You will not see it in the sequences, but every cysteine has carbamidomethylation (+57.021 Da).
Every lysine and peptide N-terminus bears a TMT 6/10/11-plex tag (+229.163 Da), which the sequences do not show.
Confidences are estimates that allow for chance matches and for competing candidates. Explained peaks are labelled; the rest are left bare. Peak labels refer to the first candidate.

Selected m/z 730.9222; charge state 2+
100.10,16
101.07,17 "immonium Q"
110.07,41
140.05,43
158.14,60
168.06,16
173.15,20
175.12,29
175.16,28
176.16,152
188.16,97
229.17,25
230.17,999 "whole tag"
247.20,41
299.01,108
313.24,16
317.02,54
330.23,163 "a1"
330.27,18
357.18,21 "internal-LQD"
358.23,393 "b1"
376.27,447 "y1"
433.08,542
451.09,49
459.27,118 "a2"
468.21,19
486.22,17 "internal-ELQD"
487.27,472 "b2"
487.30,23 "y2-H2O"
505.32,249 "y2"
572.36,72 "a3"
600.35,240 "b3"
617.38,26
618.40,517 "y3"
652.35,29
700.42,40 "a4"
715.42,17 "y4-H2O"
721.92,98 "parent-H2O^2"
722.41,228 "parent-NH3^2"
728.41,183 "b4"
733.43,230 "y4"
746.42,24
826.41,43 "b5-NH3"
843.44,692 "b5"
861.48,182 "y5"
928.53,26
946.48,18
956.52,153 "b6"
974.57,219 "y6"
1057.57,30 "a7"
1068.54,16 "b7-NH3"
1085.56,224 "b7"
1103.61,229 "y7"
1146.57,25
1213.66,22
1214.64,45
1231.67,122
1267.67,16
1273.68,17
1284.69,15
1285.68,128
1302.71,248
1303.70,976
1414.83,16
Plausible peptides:
- QELQDIEK, probability 99%
Modifications: only the fixed ones; Share of listed intensity explained: 67%; Backbone bonds with an ion: 7 of 7; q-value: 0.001; Protein: Eukaryotic translation initiation factor 3 subunit A (v1g190699, A7SK48); Species: Nematostella vectensis; Order not shown by the fragments: none

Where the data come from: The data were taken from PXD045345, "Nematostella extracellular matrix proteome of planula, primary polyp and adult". Sample organism: Nematostella vectensis. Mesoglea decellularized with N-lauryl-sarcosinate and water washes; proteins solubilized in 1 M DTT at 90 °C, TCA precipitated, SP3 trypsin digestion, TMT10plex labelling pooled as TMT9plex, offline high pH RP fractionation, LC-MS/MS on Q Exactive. Recorded for this sample: material: decellularized mesoglea (extracellular matrix). Proteins were proteolysed with trypsin. The spectra were recorded on Q Exactive.